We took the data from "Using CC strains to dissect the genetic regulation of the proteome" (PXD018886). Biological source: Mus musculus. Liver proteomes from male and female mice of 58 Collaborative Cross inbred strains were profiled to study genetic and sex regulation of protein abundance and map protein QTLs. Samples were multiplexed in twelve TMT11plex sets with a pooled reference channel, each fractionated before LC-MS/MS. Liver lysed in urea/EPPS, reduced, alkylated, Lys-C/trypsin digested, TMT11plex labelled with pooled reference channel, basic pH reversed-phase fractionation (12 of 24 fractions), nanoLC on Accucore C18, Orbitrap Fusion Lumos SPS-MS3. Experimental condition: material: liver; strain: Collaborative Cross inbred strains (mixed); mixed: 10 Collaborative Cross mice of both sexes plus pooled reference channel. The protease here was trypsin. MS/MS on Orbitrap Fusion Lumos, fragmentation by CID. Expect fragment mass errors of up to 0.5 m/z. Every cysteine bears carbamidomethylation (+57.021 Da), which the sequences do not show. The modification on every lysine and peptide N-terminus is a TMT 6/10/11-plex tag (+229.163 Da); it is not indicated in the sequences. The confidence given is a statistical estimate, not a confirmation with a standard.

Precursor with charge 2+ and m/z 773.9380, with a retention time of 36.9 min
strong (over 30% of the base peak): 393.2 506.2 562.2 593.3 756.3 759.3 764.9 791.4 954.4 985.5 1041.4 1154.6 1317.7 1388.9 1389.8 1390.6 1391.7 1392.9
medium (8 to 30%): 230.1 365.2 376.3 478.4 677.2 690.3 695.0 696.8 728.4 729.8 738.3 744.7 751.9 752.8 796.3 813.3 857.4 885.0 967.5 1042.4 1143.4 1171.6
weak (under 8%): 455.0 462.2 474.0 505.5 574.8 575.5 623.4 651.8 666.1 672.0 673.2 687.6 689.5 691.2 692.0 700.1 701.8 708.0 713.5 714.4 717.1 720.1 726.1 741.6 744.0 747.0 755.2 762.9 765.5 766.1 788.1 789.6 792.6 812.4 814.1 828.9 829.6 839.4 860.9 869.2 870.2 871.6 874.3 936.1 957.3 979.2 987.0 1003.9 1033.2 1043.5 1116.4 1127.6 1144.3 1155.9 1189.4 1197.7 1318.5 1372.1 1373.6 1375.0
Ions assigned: 376.3 y1 +K, 562.2 y2 +W, 690.3 y3 +Q, 791.4 y4 +T, 954.4 y5 +Y, 1041.4 y6 +S, 1154.6 y7 +L, 393.2 b1 +Y, 506.2 b2 +L, 593.3 b3 +S, 756.3 b4 +Y, 857.4 b5 +T, 985.5 b6 +Q, 1171.6 b7 +W, 738.3 b4-H2O, 839.4 b5-H2O, 967.5 b6-H2O, 365.2 a1, 764.9 parent-H2O 2+, 691.2 y3 M+1, 792.6 y4 M+1, 1042.4 y6 M+1
Best candidate: YLSYTQWK (0.99)
Mods: only the fixed ones; Precursor error: +1.1 ppm; Explained intensity: 53%; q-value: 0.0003; Precursor neutral mass: 1545.861 Da